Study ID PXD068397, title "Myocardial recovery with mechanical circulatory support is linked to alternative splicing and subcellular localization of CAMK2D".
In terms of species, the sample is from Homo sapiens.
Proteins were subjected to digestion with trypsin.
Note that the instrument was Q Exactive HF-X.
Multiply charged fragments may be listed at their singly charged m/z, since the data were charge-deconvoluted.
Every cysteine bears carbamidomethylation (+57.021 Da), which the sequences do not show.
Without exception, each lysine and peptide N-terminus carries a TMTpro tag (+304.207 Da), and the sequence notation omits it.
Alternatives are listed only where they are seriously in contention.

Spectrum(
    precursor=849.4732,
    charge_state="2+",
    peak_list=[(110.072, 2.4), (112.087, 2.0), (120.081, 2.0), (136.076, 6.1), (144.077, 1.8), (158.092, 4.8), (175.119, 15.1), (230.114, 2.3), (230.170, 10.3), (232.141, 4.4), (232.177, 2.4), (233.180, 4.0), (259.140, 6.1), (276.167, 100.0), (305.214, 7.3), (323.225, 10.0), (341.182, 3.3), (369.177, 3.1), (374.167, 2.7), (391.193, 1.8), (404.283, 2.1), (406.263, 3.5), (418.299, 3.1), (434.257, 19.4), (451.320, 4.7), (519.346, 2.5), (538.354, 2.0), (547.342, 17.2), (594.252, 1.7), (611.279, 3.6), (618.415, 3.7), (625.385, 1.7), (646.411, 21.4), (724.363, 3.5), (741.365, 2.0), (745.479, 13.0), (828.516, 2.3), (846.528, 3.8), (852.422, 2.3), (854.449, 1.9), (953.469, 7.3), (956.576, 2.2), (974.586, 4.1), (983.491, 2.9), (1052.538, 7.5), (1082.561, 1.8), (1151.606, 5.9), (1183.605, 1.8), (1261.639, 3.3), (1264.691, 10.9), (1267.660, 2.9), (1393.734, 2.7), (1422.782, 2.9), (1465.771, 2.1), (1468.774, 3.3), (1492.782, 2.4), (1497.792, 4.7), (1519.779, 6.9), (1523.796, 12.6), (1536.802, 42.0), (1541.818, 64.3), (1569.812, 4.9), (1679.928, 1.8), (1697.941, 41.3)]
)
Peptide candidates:
* ELVVTQLGYDTR (99%)
Mods: only the fixed ones | Molecular formula: C69[13C]7H125N17[15N]2O24 | Mass error: -0.1 ppm | Share of listed intensity explained: 60% | Protein match: ATP-dependent 6-phosphofructokinase, platelet type (PFKP, Q01813) | Location: 290-301 | Observed mass: 1696.932 Da | Stretches of unproven order: G8-Y9
Peak labels: 112.087 imm. R-17, 136.076 imm. Y, 158.092 y1-17, 175.119 y1, 230.114 int(TQ), 259.140 y2-17, 276.167 y2, 305.214 whole tag, 374.167 y3-17, 391.193 y3, 406.263 a1, 434.257 b1, 519.346 a2, 547.342 b2, 594.252 y5-17, 611.279 y5, 618.415 a3, 646.411 b3, 724.363 y6, 745.479 b4, 828.516 b5-18, 846.528 b5, 852.422 y7, 953.469 y8, 956.576 b6-18, 974.586 b6, 1052.538 y9, 1151.606 y10, 1264.691 y11, 1422.782 b10, 1697.941 p